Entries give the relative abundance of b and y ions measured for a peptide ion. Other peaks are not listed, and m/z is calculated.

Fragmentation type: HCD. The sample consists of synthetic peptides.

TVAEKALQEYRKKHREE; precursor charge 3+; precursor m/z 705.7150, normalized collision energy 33
> 148.060/18 y1+
> 201.123/30 b2+
> 272.160/9 b3+
> 401.203/3 b4+
> 433.204/1 y3+
> 570.263/2 y4+
> 573.312/14 y8++
> 637.834/3 y9++
> 701.863/8 y10++
> 758.405/18 y11++
> 793.924/46 y12++
> 857.971/38 y13++
> 922.492/29 y14++
> 958.011/100 y15++
> 1007.545/1 y16++

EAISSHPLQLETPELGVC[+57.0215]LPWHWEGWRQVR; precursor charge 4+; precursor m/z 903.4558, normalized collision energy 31
> 175.119/22 y1+
> 201.087/11 b2+
> 482.248/8 b9++
> 625.294/12 b6+
> 627.318/7 y9++
> 766.883/7 b14++
> 768.884/43 y11++
> 769.053/17 y18+++
> 801.448/7 y6+
> 825.426/16 y12++
> 835.431/7 b8+
> 894.444/12 b23+++
> 905.441/50 y13++
> 954.976/13 y14++
> 963.489/19 b9+
> 983.486/100 y15++
> 1040.028/44 y16++
> 1076.573/21 b10+
> 1104.550/20 y17++
> 1116.570/6 y8+
> 1153.076/89 y18++
> 1203.600/13 y19++
> 1205.616/20 b11+
> 1268.121/9 y20++
> 1306.664/21 b12+

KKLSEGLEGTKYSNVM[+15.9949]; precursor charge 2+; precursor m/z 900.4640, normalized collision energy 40
> 166.053/100 y1+
> 257.197/44 b2+
> 265.122/49 y2+
> 370.281/32 b3+
> 379.165/3 y3+
> 457.313/10 b4+
> 466.197/5 y4+
> 579.279/5 y10++
> 586.356/16 b5+
> 643.377/9 b6+
> 667.869/6 b12++
> 711.385/8 b13++
> 756.461/17 b7+
> 757.355/6 y6+
> 768.407/6 b14++
> 836.417/4 y15++
> 885.504/17 b8+
> 942.525/6 b9+
> 1043.573/17 b10+
> 1171.668/5 b11+

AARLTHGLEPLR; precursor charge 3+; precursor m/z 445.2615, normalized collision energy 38
> 143.081/5 b2+
> 175.119/56 y1+
> 193.132/3 y3++
> 257.161/3 b5++
> 288.203/8 y2+
> 299.183/24 b3+
> 325.690/40 b6++
> 354.201/59 b7++
> 385.256/100 y3+
> 410.743/7 b8++
> 411.235/9 y7++
> 412.267/9 b4+
> 461.759/1 y8++
> 475.264/9 b9++
> 513.314/49 b5+
> 514.298/37 y4+
> 523.791/2 b10++
> 596.352/1 y10++
> 627.382/23 y5+
> 631.870/3 y11++
> 650.373/7 b6+
> 684.404/76 y6+
> 707.395/15 b7+
> 820.479/1 b8+
> 821.463/5 y7+
> 922.510/3 y8+
> 949.521/1 b9+

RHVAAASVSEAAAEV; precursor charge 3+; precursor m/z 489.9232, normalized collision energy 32
> 118.086/39 y1+
> 232.640/4 b4++
> 247.129/9 y2+
> 268.159/7 b5++
> 294.167/5 b2+
> 303.677/6 b6++
> 318.166/2 y3+
> 347.193/13 b7++
> 393.236/6 b3+
> 396.727/9 b8++
> 440.243/27 b9++
> 464.273/7 b4+
> 504.765/80 b10++
> 535.310/11 b5+
> 540.283/100 b11++
> 575.802/25 b12++
> 606.347/18 b6+
> 611.320/4 b13++
> 693.379/19 b7+
> 792.448/29 b8+
> 862.415/4 y9+
> 879.480/8 b9+
> 1008.522/12 b10+
> 1079.559/5 b11+
> 1150.596/3 b12+

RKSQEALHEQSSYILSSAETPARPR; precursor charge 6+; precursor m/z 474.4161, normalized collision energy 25
> 175.119/1 y1+
> 272.172/3 y2+
> 298.685/2 y5++
> 328.846/2 y9+++
> 349.209/7 y6++
> 357.856/2 y10+++
> 395.551/1 y11+++
> 403.211/2 b10+++
> 413.730/8 y7++
> 432.221/3 b11+++
> 449.249/18 y8++
> 461.232/12 b12+++
> 475.762/2 b8++
> 492.765/38 y9++
> 515.587/4 b13+++
> 536.281/100 y10++
> 540.283/1 b9++
> 553.281/1 b14+++
> 592.823/21 y11++
> 596.363/2 y5+
> 604.313/2 b10++
> 647.829/3 b11++
> 649.365/1 y12++
> 691.345/21 b12++
> 772.876/36 b13++
> 829.418/7 b14++

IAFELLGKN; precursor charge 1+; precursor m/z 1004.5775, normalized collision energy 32
> 185.128/8 b2+
> 261.156/15 y2+
> 318.177/24 y3+
> 332.197/18 b3+
> 431.261/29 y4+
> 461.239/100 b4+
> 544.345/17 y5+
> 574.324/54 b5+
> 673.388/6 y6+
> 687.408/11 b6+
> 820.456/7 y7+
> 872.524/5 b8+

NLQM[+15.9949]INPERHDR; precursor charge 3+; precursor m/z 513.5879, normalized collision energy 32
> 175.119/59 y1+
> 228.134/22 b2+
> 290.146/3 y2+
> 292.157/4 y4++
> 356.193/8 b3+
> 405.204/28 y6++
> 427.205/5 y3+
> 462.226/29 y7++
> 503.228/4 b4+
> 518.768/43 y8++
> 583.306/7 y4+
> 592.285/62 y9++
> 616.312/24 b5+
> 625.309/16 b10++
> 656.315/100 y10++
> 712.349/2 y5+
> 712.857/7 y11++

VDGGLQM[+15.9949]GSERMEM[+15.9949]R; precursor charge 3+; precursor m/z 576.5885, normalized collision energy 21
> 215.103/29 b2+
> 272.124/4 b3+
> 329.146/1 b4+
> 442.230/4 b5+
> 506.221/5 y8++
> 570.288/6 b6+
> 579.739/12 y9++
> 643.768/35 y10++
> 700.310/11 y11++
> 728.821/9 y12++
> 757.331/100 y13++
> 814.845/67 y14++
> 990.420/1 b10+

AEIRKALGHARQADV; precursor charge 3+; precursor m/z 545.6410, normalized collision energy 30
> 118.086/26 y1+
> 201.087/15 b2+
> 233.113/18 y2+
> 391.748/10 b7++
> 398.707/53 y7++
> 427.217/29 y8++
> 488.788/94 b9++
> 524.307/14 b10++
> 588.310/20 y5+
> 602.357/12 b11++
> 659.347/100 y6+
> 666.386/14 b12++
> 701.905/28 b13++
> 717.918/12 y13++
> 759.418/86 b14++
> 782.488/24 b7+
> 796.406/15 y7+
> 839.510/30 b8+
> 853.427/21 y8+

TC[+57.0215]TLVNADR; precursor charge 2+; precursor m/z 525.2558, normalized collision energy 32
> 175.119/22 y1+
> 262.086/42 b2+
> 290.146/3 y2+
> 361.183/5 y3+
> 363.133/14 b3+
> 475.226/46 y4+
> 574.294/56 y5+
> 575.286/15 b5+
> 687.378/42 y6+
> 689.329/3 b6+
> 788.426/100 y7+
> 948.457/5 y8+